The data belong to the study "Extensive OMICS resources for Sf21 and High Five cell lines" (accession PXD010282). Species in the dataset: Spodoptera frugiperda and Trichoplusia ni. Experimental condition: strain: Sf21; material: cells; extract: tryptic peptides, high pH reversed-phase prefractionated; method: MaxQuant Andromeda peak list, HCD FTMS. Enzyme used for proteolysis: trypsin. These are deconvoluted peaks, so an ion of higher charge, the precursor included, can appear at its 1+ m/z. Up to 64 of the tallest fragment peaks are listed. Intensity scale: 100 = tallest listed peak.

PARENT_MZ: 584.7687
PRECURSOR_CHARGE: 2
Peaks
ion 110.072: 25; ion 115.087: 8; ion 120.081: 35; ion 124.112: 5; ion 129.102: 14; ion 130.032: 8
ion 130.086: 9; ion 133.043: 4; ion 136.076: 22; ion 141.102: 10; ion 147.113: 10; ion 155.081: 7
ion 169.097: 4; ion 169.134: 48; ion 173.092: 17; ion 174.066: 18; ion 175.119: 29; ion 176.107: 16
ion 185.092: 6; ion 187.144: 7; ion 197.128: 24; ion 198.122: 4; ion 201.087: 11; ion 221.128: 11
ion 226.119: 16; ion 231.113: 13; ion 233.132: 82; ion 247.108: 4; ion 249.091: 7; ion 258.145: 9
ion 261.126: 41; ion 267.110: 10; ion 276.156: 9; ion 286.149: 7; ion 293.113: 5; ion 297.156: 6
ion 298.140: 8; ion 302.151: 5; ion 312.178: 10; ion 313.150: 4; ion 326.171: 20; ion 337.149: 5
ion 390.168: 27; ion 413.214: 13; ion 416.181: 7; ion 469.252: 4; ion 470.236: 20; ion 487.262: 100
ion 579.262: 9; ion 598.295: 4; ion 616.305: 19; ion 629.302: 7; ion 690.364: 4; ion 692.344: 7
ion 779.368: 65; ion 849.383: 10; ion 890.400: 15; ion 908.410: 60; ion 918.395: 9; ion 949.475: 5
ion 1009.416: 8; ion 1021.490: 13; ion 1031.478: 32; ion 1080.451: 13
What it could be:
* M[Oxidation]LEYEPSQR, probability 0.99
Modified residues: oxidation on M1 | Formula: C49H77N13O18S | Precursor mass error: -0.2 ppm | Order taken from the database: P6-Q8
Identified fragments: imm(Y) at 136.076; y1 at 175.119; internal PS at 185.092; b2-CH4SO at 197.128; a2 at 233.132; b2 at 261.126; y2-NH3 at 286.149; internal EY at 293.113; internal PSQ at 313.150; b3-CH4SO at 326.171; b3 at 390.168; y4-H2O at 469.252; y4-NH3 at 470.236; y4 at 487.262; y5-H2O at 598.295; y5 at 616.305; y6 at 779.368; y7-H2O at 890.400; y7 at 908.410; y8 at 1021.490